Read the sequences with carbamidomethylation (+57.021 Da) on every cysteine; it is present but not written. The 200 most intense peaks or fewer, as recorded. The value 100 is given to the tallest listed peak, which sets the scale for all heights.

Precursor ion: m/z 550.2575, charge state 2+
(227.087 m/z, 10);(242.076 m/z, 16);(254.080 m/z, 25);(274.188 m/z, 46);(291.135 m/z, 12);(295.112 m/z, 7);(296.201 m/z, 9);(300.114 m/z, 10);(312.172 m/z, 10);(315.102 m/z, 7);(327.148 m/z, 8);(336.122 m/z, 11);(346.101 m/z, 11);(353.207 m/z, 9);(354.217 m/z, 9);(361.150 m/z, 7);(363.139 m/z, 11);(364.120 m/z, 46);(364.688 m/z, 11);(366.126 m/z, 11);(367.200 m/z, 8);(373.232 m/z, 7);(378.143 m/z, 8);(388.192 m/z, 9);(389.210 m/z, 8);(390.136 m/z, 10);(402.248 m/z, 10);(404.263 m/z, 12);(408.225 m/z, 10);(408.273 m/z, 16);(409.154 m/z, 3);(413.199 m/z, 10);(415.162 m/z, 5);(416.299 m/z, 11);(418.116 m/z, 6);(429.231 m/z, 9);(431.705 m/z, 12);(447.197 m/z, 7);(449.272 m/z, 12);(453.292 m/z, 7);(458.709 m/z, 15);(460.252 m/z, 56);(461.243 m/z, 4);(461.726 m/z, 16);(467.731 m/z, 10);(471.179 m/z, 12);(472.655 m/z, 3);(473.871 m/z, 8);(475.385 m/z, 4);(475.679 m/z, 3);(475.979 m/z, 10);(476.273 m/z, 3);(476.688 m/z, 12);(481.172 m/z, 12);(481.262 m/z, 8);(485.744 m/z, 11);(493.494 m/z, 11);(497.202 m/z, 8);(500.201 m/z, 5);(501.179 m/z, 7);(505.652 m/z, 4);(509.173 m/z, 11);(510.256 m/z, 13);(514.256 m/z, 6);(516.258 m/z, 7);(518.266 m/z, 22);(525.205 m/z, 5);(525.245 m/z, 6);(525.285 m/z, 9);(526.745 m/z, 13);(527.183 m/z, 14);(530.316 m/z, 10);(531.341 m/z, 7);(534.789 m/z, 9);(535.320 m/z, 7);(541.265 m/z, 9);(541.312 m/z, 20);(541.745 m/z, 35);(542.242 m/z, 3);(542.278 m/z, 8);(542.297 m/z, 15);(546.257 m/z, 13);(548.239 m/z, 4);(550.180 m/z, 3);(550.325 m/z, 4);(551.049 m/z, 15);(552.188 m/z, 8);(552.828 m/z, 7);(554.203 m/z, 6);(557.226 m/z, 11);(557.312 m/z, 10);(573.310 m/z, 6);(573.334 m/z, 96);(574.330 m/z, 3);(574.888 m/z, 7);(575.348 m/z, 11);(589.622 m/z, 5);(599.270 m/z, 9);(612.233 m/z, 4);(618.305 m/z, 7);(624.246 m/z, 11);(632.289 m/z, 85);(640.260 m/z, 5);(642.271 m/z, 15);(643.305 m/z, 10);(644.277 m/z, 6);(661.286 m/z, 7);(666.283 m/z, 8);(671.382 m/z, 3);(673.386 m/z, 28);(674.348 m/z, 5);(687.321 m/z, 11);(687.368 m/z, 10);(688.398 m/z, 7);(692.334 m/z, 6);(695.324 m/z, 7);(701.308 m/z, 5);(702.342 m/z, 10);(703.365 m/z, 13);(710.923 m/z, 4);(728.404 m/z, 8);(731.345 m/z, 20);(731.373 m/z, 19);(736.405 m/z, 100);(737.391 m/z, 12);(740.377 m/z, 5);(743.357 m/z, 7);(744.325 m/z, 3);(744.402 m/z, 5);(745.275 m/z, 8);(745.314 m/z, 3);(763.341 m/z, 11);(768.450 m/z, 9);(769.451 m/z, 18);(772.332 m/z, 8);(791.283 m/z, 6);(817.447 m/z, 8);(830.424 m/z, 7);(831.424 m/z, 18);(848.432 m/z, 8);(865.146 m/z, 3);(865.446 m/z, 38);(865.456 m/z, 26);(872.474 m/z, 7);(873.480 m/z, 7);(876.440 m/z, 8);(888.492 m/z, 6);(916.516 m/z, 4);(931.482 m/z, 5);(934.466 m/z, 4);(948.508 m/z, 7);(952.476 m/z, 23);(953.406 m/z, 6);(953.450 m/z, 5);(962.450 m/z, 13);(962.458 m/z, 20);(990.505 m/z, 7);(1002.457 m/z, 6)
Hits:
* M[Oxidation]SEYLADVR	99%
Mods: oxidation on M1 | Elemental formula: C46H74N12O17S | Monoisotopic mass: 1098.5016 Da | Precursor mass error: -1.0 ppm | Share of listed intensity explained: 28% | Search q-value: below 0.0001 | Species: Brucella abortus | Observed mass: 1098.500 Da | Residues whose order the peaks leave open: V8-R9
Ions assigned: 274.19: y2 +VR; 389.21: y3 +D; 460.25: y4 +A; 573.33: y5 +L; 736.41: y6 +Y; 865.45: y7 +E; 952.48: y8 +S; 364.12: b3 +M[Oxidation]SE; 527.18: b4 +Y; 640.26: b5 +L; 848.43: y7-NH3; 934.47: y8-H2O; 467.73: y8-H2O^2+; 346.10: b3-H2O; 509.17: b4-H2O; 336.12: a3; 541.75: p-NH3^2+

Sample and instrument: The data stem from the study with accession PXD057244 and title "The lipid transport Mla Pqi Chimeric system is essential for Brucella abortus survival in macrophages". The material is from Brucella abortus. Digested with trypsin. Recorded on timsTOF Pro.